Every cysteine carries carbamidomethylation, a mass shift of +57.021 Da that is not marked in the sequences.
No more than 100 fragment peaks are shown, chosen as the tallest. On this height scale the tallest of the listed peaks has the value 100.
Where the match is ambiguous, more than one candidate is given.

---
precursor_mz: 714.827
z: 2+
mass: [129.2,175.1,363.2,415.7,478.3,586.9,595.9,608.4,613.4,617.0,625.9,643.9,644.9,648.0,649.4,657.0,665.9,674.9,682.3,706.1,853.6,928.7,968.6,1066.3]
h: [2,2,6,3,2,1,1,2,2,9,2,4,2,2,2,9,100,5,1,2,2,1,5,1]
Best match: TGGAVDRLT(ph)DTSR (confidence 95%)
Mods: phosphorylation on T9; Calculated mass: 1427.6406 Da; Explained intensity: 76%; Bond coverage: 4 of 12; Protein match: Tubulin polymerization-promoting protein family member 3 (TPPP3, Q9BW30); Position in protein: 118-130; Protein's organism: Homo sapiens; Order not fixed by the main ion series: T1-R7, L8-T9, T11-S12
Peak assignments:
y(1) +R: 175.1
y(3) +TS: 363.2
y(4) +D: 478.3
b(7): 657.0
b(10) +LT(ph)D: 1066.3
y(7)-H3PO4²⁺: 415.7
b(10)-H3PO4: 968.6
precursor-H3PO4²⁺: 665.9

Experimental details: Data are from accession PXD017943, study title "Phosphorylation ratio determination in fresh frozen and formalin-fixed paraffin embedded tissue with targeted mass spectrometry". Species of origin: Homo sapiens. Sample conditions: material: fresh frozen brain tissue; clinical group: glioblastoma multiforme. Mass spectrometer used: Orbitrap Fusion Lumos. Low-resolution MS/MS; allow 0.5 m/z on fragment masses.